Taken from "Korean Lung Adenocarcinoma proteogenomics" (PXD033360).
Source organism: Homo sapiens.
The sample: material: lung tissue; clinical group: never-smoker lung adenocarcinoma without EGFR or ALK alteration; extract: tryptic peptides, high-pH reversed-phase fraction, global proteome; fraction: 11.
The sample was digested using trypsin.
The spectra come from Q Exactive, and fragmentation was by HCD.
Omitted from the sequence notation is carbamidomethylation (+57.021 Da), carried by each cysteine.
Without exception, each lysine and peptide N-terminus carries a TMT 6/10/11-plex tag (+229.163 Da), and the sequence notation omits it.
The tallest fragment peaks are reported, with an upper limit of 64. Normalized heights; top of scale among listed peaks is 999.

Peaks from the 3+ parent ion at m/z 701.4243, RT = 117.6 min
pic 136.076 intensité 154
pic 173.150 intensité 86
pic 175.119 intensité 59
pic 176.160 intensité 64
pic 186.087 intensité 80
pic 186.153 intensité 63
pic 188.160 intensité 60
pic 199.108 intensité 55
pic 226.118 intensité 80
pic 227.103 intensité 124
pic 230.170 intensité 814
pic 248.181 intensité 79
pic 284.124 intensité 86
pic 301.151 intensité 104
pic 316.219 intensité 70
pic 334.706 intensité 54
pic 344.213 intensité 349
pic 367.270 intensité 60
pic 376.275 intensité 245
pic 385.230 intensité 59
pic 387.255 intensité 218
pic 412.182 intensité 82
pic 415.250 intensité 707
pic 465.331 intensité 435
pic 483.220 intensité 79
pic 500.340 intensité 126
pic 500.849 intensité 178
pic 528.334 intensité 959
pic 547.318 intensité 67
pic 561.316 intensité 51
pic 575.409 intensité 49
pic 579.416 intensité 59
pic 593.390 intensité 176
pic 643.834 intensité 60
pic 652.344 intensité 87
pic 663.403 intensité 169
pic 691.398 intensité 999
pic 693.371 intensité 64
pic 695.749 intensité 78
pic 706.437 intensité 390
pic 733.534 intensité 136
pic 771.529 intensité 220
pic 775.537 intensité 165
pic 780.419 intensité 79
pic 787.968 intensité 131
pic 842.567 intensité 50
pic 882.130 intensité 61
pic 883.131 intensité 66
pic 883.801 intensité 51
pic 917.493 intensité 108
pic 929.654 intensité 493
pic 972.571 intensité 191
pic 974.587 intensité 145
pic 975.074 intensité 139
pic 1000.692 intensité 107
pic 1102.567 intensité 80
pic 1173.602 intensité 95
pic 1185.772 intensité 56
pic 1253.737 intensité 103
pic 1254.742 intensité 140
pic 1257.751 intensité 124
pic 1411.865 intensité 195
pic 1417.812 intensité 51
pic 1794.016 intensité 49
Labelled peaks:
376.275 → y1
733.534 → y2
367.270 → y2++
929.654 → y4
465.331 → y4++
1000.692 → y5
500.849 → y5++
1185.772 → y7
593.390 → y7++
1411.865 → y9
706.437 → y9++
787.968 → y10++
344.213 → b1
415.250 → b2
528.334 → b3
691.398 → b4
917.493 → b6
1102.567 → b8
1173.602 → b9
316.219 → a1
387.255 → a2
500.340 → a3
663.403 → a4
695.749 → precursor-NH3+++
186.087 → int. GQ
199.108 → int. PE-CO
227.103 → int. PE
284.124 → int. PEG
412.182 → int. PEGQ
483.220 → int. PEGQA
136.076 → imm Y
230.170 → tag ion
Likeliest peptide: NALYPEGQAPVKK
Conf.: 0.99
PTMs: only the fixed ones
Error: +0.3 ppm
Share of listed intensity explained: 74%
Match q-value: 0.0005
Protein match: Transgelin-2 (TAGLN2, P37802)
Position in protein: 67-79
Organism: Homo sapiens
Residues the ladder does not order: P5-E6, G7-Q8, P10-V11